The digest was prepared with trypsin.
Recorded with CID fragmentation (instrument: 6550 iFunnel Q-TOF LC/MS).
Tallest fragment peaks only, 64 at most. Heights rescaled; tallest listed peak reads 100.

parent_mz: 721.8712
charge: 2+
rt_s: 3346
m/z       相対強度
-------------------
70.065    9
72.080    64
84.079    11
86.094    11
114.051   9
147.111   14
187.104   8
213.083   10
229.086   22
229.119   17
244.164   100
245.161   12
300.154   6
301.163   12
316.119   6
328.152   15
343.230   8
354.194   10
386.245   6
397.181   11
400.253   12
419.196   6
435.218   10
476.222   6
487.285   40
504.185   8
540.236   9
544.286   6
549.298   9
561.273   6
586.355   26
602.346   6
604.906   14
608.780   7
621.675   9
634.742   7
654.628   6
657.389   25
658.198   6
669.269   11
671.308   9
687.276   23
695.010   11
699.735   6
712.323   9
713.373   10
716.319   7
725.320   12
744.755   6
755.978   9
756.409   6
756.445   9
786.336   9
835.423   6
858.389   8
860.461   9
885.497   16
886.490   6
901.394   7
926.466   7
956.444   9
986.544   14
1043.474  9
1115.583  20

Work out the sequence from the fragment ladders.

For precursor m/z 721.8712 and charge 2+: neutral mass 1441.728 Da.

With water plus a proton (19.018) as the starting point, the y ladder from the C-terminus reads:
y1 147.111: +128.093 = K
y2 244.164: +97.053 = P
y3 343.230: +99.066 = V
y4 400.253: +57.023 = G
y5 487.285: +87.032 = S
y6 586.355: +99.070 = V
y7 657.389: +71.034 = A
y8 756.445: +99.056 = V
y9 885.497: +129.052 = E
y10 986.544: +101.047 = T
y11 1115.583: +129.039 = E
MH+ exceeds the last y ion by 327.15, corresponding to a gap, left open

Reading the b ions from the N-terminus, with a proton (1.007) as the start:
b2 229.086: +228.079 = a gap (could be M + P, or N + N, in either order)
b3 328.152: +99.066 = V
b 687.276: +359.124 = a gap, left open
b 786.336: +99.060 = V
b 956.444: +170.108 = a gap (could be A + V, or G + L/I, in either order)
b 1043.474: +87.030 = S

From these steps alone: [228.079 Da]VETEVAVSGVPK.

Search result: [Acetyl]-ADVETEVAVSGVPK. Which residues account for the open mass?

228.079 = [Acetyl]-AD (calculated 228.075)
Peptide mass: 1441.730 Da (calculated).

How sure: 99%
Fragment assignments:
y1 147.111
y2 244.164
y3 343.230
y4 400.253
y5 487.285
y6 586.355
y7 657.389
y8 756.445
y9 885.497
y10 986.544
y11 1115.583
b2 229.086
b3 328.152
b6 687.276
b7 786.336
b9 956.444
b10 1043.474
y11-H2O²⁺ 549.298
b5-H2O 540.236
b6-H2O 669.269
a3 300.154
int VS 187.104
int VE 229.119
P immonium 70.065
V immonium 72.080
K-NH3 immonium 84.079